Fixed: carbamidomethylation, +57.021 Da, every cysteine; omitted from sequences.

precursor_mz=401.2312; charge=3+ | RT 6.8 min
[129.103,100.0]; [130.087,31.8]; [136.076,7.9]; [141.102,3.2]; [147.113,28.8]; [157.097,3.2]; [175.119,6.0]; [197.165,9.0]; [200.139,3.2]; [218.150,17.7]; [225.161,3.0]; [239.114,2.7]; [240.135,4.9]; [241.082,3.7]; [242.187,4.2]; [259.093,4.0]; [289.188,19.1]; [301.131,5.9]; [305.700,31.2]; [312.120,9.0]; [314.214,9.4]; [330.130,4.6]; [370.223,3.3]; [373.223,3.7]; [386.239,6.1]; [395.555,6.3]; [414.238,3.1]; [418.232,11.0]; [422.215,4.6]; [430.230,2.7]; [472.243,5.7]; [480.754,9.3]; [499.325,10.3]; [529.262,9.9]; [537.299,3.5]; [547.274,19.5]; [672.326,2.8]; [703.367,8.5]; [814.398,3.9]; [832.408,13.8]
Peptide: KIKEGVEEAAK (high)
Modifications: none
Calculated mass: 1200.6714 Da
Intensity explained: 77%
Cleavages seen: 9 of 10
Protein: Mitochondrial import inner membrane translocase subunit TIM44 (TIMM44, O43615)
Protein's organism: Homo sapiens
Precursor neutral mass: 1200.672 Da
Stretches of unproven order: G5-V6
Fragment annotation:
ion	m/z
y1	147.113
y2	218.150
y3	289.188
y4	418.232
y5	547.274
y7	703.367
y8	832.408
y9++	480.754
y10++	537.299
b2	242.187
b4	499.325
y1-H2O	129.103
y1-NH3	130.087
y2-H2O	200.139
y5-H2O	529.262
y8-H2O	814.398
y9-NH3++	472.243
b2-NH3	225.161
prec-NH3+++	395.555
internal GV	157.097
internal EE-H2O	241.082
internal EE	259.093
internal EEA-H2O	312.120
internal EEA	330.130
internal KEGV	414.238

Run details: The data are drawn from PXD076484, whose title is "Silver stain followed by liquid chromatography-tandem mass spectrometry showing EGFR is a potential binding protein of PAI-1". Biological source: Homo sapiens. The study sought proteins binding plasminogen activator inhibitor-1 (PAI-1, SERPINE1) in human pancreatic ductal adenocarcinoma cells. Flag-tagged PAI-1 was immunoprecipitated from Panc-1 cells, separated by gel with silver staining, and analysed by LC-MS/MS; EGFR emerged as a candidate binding partner. Experimental condition: strain: Panc-1; material: pancreatic ductal adenocarcinoma cells; treatment: pull-down with bait Flag-PAI-1; extract: anti-Flag immunoprecipitate. The proteins had been digested by trypsin. Instrument = Q Exactive Plus; fragmentation = HCD.